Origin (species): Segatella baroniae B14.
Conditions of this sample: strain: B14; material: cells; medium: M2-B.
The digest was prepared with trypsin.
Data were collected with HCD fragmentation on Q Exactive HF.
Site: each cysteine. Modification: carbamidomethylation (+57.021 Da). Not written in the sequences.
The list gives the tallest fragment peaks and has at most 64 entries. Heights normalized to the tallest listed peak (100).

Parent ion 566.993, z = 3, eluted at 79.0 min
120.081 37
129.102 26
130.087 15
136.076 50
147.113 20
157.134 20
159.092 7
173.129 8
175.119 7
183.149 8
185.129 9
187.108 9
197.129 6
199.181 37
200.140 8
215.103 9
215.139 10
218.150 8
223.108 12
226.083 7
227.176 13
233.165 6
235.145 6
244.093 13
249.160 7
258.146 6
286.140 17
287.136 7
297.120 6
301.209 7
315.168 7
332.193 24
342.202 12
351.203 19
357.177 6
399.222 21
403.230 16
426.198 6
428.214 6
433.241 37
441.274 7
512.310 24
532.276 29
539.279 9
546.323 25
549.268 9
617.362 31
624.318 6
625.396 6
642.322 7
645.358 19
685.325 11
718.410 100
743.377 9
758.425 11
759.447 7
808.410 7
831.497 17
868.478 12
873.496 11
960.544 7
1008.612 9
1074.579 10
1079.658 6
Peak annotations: 147.113 (y1), 332.193 (y3), 433.241 (y4), 546.323 (y5), 617.362 (y6), 718.410 (y7), 831.497 (y8), 960.544 (y9), 1074.579 (y10), 227.176 (b2), 342.202 (b3), 441.274 (b4), 512.310 (b5), 625.396 (b6), 868.478 (b8), 129.102 (y1-H2O), 130.087 (y1-NH3), 258.146 (y2-NH3), 315.168 (y3-NH3), 199.181 (a2), 157.134 (internal AI-CO), 185.129 (internal AI), 187.108 (internal DV-CO), 197.129 (internal IT-H2O), 215.103 (internal DV), 215.139 (internal IT), 226.083 (internal NE-H2O), 244.093 (internal NE), 286.140 (internal DVA), 287.136 (internal TGQ), 357.177 (internal INE), 399.222 (internal IDVA), 428.214 (internal AINE)
Putative peptide: IIDVAINEITAITGQK, high, 99%
Modifications: none
Chemical formula: C75H131N19O25
Share of listed intensity explained: 61%
Protein match: Large ribosomal subunit protein uL5 (rplE, D8E049)
Order not fixed by the main ion series: G14-Q15